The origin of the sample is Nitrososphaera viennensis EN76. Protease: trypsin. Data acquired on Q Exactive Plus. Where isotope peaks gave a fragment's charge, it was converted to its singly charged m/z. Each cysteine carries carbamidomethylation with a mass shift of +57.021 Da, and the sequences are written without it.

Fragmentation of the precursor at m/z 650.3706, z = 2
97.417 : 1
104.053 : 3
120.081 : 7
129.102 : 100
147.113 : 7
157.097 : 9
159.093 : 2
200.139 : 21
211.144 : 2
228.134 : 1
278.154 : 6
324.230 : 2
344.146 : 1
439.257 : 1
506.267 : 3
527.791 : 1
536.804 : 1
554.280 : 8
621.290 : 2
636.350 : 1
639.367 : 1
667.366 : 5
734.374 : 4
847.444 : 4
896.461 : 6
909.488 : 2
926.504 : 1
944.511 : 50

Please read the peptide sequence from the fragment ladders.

Charge 2+ and m/z 650.3706 put the neutral mass of the precursor at 1298.727 Da.

y-ion series, C-terminus onward, starting at 19.018 (water plus a proton):
y1 147.113: +128.095 = K
y2 278.154: +131.041 = M
y4 506.267: +228.113 = possibly D + L/I, or E + V, or M + P (order not shown)
y5 621.290: +115.023 = D
y6 734.374: +113.084 = L/I
y8 944.511: +210.137 = possibly L/I + P (order not shown)
Last y ion to whole peptide (MH+): 355.22 = residues left unassigned

Reading from the N-terminal end, the b series starts at a proton (1.007):
b? 157.097: +156.090 = possibly R, or G + V (order not shown)
b? 228.134: +71.037 = A

Between the cleavages of b 228.134 and y 944.511, by the precursor mass: 128.10 = K

Partial sequence: <gap 156.090>AK<gap 210.137>LD<gap 228.113>MK. Mass does not tell L from I, so L stands for either.

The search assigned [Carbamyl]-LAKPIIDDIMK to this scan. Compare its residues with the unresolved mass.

Gap 156.090 -> [Carbamyl]-L (156.090)
Gap 210.137 -> PI (210.137)
Gap 228.113 -> DI (228.111)
Peptide mass: 1298.727 Da (calculated).

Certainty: 90%
Labelled peaks: 147.113 (y1+ +K), 278.154 (y2+ +M), 506.267 (y4+ +DI), 621.290 (y5+ +D), 734.374 (y6+ +I), 944.511 (y8+ +PI), 536.804 (y9++ +K), 157.097 (b1+ +[Carbamyl]-L), 228.134 (b2+ +A), 926.504 (y8-H2O+), 129.102 (a1+), 200.139 (a2+), 211.144 (int. PI), 324.230 (int. PII), 344.146 (int. IDD), 439.257 (int. PIID), 554.280 (int. PIIDD), 667.366 (int. PIIDDI), 104.053 (Imm-M)